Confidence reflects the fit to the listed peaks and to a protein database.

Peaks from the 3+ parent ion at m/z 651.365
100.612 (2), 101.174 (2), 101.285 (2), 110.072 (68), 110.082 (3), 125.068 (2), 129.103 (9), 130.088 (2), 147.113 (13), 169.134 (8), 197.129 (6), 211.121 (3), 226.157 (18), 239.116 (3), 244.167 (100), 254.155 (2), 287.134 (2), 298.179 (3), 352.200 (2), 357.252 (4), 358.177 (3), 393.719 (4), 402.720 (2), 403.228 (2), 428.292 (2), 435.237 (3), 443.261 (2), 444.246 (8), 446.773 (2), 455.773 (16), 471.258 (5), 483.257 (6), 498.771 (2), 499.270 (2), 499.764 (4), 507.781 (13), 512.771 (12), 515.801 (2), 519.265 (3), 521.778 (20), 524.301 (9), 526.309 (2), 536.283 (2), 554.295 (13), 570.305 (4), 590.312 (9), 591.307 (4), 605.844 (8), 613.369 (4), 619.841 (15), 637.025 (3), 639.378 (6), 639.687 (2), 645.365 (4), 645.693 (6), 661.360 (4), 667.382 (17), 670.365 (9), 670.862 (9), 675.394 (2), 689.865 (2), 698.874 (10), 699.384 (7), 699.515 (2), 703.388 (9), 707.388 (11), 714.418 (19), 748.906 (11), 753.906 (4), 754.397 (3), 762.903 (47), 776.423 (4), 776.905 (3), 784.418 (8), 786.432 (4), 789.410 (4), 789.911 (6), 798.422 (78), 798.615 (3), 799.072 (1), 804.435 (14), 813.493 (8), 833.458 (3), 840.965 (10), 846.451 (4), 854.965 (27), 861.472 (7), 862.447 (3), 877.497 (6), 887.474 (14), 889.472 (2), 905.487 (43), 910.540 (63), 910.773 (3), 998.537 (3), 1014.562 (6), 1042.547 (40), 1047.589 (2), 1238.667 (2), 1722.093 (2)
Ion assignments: 147.11 (y1 +K) | 244.17 (y2 +P) | 357.25 (y3 +L) | 428.29 (y4 +A) | 613.37 (y6 +GQ) | 714.42 (y7 +T) | 813.49 (y8 +V) | 910.54 (y9 +P) | 455.77 (y9²⁺) | 1047.59 (y10 +H) | 524.30 (y10²⁺) | 519.27 (b4) | 590.31 (b5 +A) | 703.39 (b6 +L) | 352.20 (b6²⁺) | 804.44 (b7 +T) | 402.72 (b7²⁺) | 905.49 (b8 +T) | 1042.55 (b9 +H) | 521.78 (b9²⁺) | 570.31 (b10²⁺ +P) | 1238.67 (b11 +V) | 619.84 (b11²⁺) | 670.37 (b12²⁺ +T) | 698.87 (b13²⁺ +G) | 762.90 (b14²⁺ +Q) | 798.42 (b15²⁺ +A) | 854.97 (b16²⁺ +L) | 129.10 (y1-H2O) | 130.09 (y1-NH3) | 226.16 (y2-H2O) | 446.77 (y9-H2O²⁺) | 786.43 (b7-H2O) | 393.72 (b7-H2O²⁺) | 887.47 (b8-H2O) | 444.25 (b8-H2O²⁺) | 512.77 (b9-H2O²⁺) | 661.36 (b12-H2O²⁺) | 689.87 (b13-H2O²⁺) | 753.91 (b14-H2O²⁺) | 754.40 (b14-NH3²⁺) | 789.41 (b15-H2O²⁺) | 789.91 (b15-NH3²⁺) | 846.45 (b16-NH3²⁺) | 675.39 (a6) | 877.50 (a8) | 645.37 (precursor-H2O³⁺) | 645.69 (precursor-NH3³⁺) | 169.13 (int PV-CO) | 197.13 (int PV) | 211.12 (int TH-CO) | 239.12 (int TH) | 287.13 (int TNA) | 298.18 (int PVT) | 435.24 (int THPV) | 483.26 (int PVTGQ) | 554.30 (int PVTGQA) | 110.07 (Imm-H) | 670.86 (b12²⁺ M+1)
Shortlist:
- RFTNALTTHPVTGQALPK (confidence 99%)
Formula: C87H142N26O25 | Calculated monoisotopic mass: 1951.0639 Da | Intensity explained: 82% | Backbone bonds with an ion: 14 of 17 | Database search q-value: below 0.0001 | From protein: Aldehyde ferredoxin oxidoreductase (C3Y92_00790, A0A4V0YQC8) | Observed mass: 1951.073 Da

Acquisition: Conditions of this sample: material: cells; genotype: wild type; treatment: electron donor: methanol; dose: 20 mM; medium: sulfate basal medium with cobalt and vitamin B12; time: mid-exponential phase. Digested with trypsin. These are HCD spectra acquired on Orbitrap Exploris 480.